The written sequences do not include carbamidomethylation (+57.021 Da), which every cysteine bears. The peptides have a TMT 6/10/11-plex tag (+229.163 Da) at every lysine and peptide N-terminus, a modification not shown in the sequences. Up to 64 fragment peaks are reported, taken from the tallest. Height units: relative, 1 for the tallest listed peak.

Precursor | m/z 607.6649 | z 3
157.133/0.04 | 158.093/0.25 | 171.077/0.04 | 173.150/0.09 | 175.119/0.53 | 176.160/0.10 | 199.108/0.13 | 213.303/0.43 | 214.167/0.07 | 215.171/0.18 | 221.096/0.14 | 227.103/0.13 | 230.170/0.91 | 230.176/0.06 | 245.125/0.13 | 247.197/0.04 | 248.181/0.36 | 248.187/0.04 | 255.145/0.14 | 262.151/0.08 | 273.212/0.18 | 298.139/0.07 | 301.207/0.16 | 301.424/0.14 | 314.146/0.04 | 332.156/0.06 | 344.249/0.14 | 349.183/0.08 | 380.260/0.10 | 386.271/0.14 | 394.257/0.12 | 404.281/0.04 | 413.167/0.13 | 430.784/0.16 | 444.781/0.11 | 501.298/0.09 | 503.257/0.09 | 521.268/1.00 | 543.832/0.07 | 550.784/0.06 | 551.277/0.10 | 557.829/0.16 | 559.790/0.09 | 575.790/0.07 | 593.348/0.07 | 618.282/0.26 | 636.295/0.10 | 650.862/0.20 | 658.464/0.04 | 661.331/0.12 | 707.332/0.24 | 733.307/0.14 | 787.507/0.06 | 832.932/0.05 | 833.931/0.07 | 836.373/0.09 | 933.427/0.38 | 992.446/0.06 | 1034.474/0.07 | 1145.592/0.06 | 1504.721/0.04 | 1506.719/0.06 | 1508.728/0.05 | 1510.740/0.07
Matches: {"AKETPEADATSSR": 0.99}
Molecular formula: C70[13C]8H131N19[15N]2O28
Theoretical neutral mass: 1819.9682 Da
Explained intensity: 61%
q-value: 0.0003
Neutral mass: 1819.973 Da
Stretches of unproven order: A9-T10
Peak identities:
* 175.12 = y1
* 262.15 = y2
* 349.18 = y3
* 521.27 = y5
* 636.30 = y6
* 707.33 = y7
* 836.37 = y8
* 933.43 = y9
* 1034.47 = y10
* 301.21 = b1
* 658.46 = b2
* 787.51 = b3
* 394.26 = b3 2+
* 444.78 = b4 2+
* 557.83 = b6 2+
* 593.35 = b7 2+
* 650.86 = b8 2+
* 158.09 = y1-NH3
* 245.13 = y2-NH3
* 332.16 = y3-NH3
* 503.26 = y5-H2O
* 618.28 = y6-H2O
* 273.21 = a1
* 199.11 = internal TP
* 227.10 = internal PE
* 298.14 = internal PEA
* 413.17 = internal PEAD
* 230.17 = cleaved tag

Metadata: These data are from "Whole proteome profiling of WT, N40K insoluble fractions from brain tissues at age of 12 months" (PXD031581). The sample originates from Mus musculus. The digestion used trypsin. MS instrument: Q Exactive HF | fragmentation: HCD.